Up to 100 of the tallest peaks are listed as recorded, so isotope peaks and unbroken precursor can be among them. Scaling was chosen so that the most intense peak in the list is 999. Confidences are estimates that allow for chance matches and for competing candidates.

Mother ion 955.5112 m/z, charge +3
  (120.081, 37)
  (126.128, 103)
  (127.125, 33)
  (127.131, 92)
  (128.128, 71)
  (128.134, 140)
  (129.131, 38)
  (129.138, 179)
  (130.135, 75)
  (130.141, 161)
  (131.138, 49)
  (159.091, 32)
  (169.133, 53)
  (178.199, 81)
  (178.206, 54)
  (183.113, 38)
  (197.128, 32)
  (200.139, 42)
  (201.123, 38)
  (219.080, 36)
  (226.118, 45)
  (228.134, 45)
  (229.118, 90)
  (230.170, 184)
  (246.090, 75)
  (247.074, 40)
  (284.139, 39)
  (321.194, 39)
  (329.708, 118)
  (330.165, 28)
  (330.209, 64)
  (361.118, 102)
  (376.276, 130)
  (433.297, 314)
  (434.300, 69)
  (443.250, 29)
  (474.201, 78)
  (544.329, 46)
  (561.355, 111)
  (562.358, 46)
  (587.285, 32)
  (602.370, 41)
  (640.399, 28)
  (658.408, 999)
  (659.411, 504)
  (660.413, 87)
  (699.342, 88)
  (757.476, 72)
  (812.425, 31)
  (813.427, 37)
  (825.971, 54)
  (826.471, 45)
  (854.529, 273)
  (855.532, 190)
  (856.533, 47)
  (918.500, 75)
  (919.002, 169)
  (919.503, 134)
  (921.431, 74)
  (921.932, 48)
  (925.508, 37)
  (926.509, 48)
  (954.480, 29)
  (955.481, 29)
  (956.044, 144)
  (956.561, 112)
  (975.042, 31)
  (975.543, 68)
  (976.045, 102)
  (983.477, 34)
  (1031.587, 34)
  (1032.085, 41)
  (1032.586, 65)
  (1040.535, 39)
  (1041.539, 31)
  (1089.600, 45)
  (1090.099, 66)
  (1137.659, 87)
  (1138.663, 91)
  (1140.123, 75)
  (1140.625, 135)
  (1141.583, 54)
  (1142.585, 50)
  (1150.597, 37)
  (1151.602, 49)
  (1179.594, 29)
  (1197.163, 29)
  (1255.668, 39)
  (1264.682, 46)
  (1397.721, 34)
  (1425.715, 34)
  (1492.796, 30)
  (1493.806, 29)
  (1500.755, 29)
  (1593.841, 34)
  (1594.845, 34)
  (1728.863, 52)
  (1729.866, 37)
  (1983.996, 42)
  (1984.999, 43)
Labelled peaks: 126.128 is tag reporter, 127.125 is tag reporter, 127.131 is tag reporter, 128.128 is tag reporter, 128.134 is tag reporter, 129.131 is tag reporter, 129.138 is tag reporter, 130.135 is tag reporter, 130.141 is tag reporter, 131.138 is tag reporter, 159.091 is imm W, 169.133 is internal PV-CO, 197.128 is internal PV, 200.139 is internal NL-CO, 201.123 is a2, 219.080 is internal DM-CO, 226.118 is internal PQ, 228.134 is internal NL, 229.118 is b2, 230.170 is cleaved tag, 246.090 is internal MN, 247.074 is internal DM, 284.139 is internal PW, 321.194 is y4-NH3(2+), 329.708 is y4(2+), 330.165 is internal LTD, 330.209 is y4(2+) M+1, 361.118 is internal DMN, 376.276 is y1, 433.297 is y2, 434.300 is y2 M+1, 443.250 is internal LTDL, 474.201 is b4, 544.329 is y3-NH3, 561.355 is y3, 562.358 is y3 M+1, 587.285 is b5, 640.399 is y4-H2O, 658.408 is y4, 659.411 is y4 M+1, 660.413 is y4 M+2, 757.476 is y5, 854.529 is y6, 855.532 is y6 M+1, 856.533 is y6 M+2, 918.500 is y14(2+), 975.042 is y15(2+), 975.543 is y15(2+) M+1, 976.045 is y15(2+) M+2, 1031.587 is y16(2+), 1032.085 is y16(2+) M+1, 1032.586 is y16(2+) M+2, 1137.659 is y8, 1138.663 is y8 M+1
First choice: IDMNLTDLLGELQRDPWPVPQGK[TMT6plex] (confidence 99%)
PTMs: a TMT 6/10/11-plex tag on K23; Calculated mass: 2863.5105 Da; Precursor error: +0.4 ppm; Bond coverage: 13 of 22; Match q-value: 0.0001; Taxon: Mus musculus

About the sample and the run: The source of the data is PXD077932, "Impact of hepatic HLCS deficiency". The sample under study is from Mus musculus. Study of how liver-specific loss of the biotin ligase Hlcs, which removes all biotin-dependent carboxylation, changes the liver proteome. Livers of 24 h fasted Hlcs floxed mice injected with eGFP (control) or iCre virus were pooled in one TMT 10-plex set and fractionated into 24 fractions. Sample details: run type: fraction series; material: liver; genotype: Hlcs floxed; time: 24 h fasted; tmt mix: eGFP-injected control and iCre-injected Hlcs liver knockout; fraction: 8. Cleavage enzyme: trypsin. The fragmentation method was HCD, and the measurements were made on Orbitrap Fusion Lumos.